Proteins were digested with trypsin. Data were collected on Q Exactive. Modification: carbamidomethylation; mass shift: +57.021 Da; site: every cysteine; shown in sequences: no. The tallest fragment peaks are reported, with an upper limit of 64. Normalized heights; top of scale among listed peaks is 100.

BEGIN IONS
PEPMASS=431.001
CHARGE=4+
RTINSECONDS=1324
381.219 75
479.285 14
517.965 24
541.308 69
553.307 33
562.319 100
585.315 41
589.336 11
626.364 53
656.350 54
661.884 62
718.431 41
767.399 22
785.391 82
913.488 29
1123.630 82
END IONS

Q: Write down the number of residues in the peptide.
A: A total of 16 residues.

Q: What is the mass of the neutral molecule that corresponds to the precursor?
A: First m/z − 1.00728, then × 4: 1719.975 Da.

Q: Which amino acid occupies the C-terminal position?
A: Lysine (K).

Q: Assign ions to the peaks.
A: 381.219: y3 +PHK, 585.315: y5 +GF, 656.350: y6 +A, 785.391: y7 +E, 913.488: y8 +K, 1123.630: y10 +PL, 562.319: y10^2, 626.364: y11^2 +K, 661.884: y12^2 +A, 718.431: y13^2 +L, 479.285: y13^3, 541.308: y15^3 +AD, 553.307: y10-H2O^2

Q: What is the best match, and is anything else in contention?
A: VADLAKPLKEAGFPHK
Confidence in the match: high, 99%

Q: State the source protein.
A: Universal stress protein PHOS34 (PHOS34, Q8L4N1), residues 127 to 142 (other genes whose proteins hold it: 1).

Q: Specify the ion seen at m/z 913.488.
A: That peak, m/z 913.488, is y8: the last 8 residues (KEAGFPHK), charge 1+.

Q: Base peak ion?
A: Ion: y10^2. m/z: 562.319. Corresponds to the last 10 residues (PLKEAGFPHK), charge 2+.